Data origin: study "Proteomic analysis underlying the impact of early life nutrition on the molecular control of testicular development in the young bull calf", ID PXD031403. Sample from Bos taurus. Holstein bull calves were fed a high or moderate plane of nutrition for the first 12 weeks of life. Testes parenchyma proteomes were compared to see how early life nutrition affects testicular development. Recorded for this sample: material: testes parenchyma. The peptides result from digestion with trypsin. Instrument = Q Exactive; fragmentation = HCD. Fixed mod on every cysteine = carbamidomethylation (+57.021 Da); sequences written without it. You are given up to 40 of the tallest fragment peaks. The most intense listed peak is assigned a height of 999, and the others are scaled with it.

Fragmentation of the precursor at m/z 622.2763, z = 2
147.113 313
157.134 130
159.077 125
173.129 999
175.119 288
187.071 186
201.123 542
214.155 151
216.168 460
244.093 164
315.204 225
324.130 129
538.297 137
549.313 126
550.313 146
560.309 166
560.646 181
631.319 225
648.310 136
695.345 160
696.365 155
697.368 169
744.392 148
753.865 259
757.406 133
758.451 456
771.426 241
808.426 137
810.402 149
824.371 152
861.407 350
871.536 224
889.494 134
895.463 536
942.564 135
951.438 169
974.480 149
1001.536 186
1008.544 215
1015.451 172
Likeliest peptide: DLGYM(ox)YFYR [90%]
Modified residues: oxidation on M5
Chemical formula: C59H78N12O16S
Precursor mass error: +0.1 ppm
Matched intensity: 14%
Source protein: Ubiquitin carboxyl-terminal hydrolase 13 (USP13, E1BMF7)
Location: 851-859
Observed mass: 1242.538 Da
Stretches of unproven order: D1-L2, G3-M5, Y6-Y8
Annotated peaks: 201.12 -> a2+ | 175.12 -> y1+ | 1015.45 -> y7+ | 951.44 -> y7-CH4SO+ | 648.31 -> y4+
Further peaks fit a co-eluting peptide: SLQDTAELLSLENHPAK/3 at m/z 622.66, with 147.11 -> y1+ | 315.20 -> y3+ | 695.35 -> y6+ | 808.43 -> y7+ | 895.46 -> y8+ | 1008.54 -> y9+